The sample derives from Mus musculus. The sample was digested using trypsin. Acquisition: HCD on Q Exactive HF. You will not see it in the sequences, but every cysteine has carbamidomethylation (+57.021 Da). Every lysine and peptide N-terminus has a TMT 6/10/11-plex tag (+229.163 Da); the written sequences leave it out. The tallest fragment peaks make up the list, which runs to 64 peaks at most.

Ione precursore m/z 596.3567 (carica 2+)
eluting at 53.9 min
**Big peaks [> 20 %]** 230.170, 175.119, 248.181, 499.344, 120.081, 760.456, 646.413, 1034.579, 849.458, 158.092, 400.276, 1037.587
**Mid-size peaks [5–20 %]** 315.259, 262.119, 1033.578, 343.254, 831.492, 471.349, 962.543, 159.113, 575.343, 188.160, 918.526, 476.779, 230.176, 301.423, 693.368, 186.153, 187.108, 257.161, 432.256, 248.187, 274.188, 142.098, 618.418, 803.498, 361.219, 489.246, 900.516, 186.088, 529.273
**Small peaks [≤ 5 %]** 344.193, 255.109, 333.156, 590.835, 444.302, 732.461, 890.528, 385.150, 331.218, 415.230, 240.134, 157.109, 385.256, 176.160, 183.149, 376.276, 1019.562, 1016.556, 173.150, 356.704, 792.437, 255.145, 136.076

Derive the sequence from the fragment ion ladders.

The precursor is at m/z 596.3567, its charge is 2+, and its neutral mass is 1190.699 Da.

y series from the C-terminal end, starting value H2O + H+ (19.018):
y1 175.119: +156.101 = R
y2 274.188: +99.069 = V
y3 361.219: +87.031 = S
y4 432.256: +71.037 = A
y6 693.368: +261.112 = a gap that could be F + N
y7 792.437: +99.069 = V
y8 849.458: +57.021 = G
From the last y ion to the intact peptide (MH+): 342.25 = L/I with the terminal +229.16

b-ion ladder, read starting at the N-terminus, from a single proton (1.007):
b1 343.254: +342.247 = L/I with the terminal +229.16
b2 400.276: +57.022 = G
b3 499.344: +99.068 = V
b4 646.413: +147.069 = F
b5 760.456: +114.043 = N
b6 831.492: +71.036 = A
b7 918.526: +87.034 = S
Subtracting water and the last b ion from MH+: 255.17 = a gap that could be R + V

With a calculated mass of 1190.697 Da, IGVFNASVR is the matched peptide. The ladders do not distinguish L from I.

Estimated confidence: near certain
Assigned peaks: y1 = 175.12, y2 = 274.19, y3 = 361.22, y4 = 432.26, y6 = 693.37, y7 = 792.44, y8 = 849.46, b1 = 343.25, b2 = 400.28, b3 = 499.34, b4 = 646.41, b5 = 760.46, b6 = 831.49, b7 = 918.53, y1-H2O = 157.11, y1-NH3 = 158.09, y2-NH3 = 257.16, y3-NH3 = 344.19, y4-NH3 = 415.23, y5-NH3 = 529.27, b7-H2O = 900.52, a1 = 315.26, a3 = 471.35, a4 = 618.42, a5 = 732.46, a6 = 803.50, a7 = 890.53, internal SV-CO = 159.11, internal NA = 186.09, internal SV = 187.11, internal FN = 262.12, internal FNA = 333.16, F immonium = 120.08, whole tag = 230.17